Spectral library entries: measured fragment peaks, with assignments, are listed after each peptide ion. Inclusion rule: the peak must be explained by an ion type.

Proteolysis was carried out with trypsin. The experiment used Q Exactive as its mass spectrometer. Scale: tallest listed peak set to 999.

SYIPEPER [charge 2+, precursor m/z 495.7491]
136.076 183 immonium Y
175.119 351 y1
223.108 999 a2
251.102 248 b2
384.187 167 y3-NH3
401.214 438 y3
627.310 627 y5
Confidence: 98%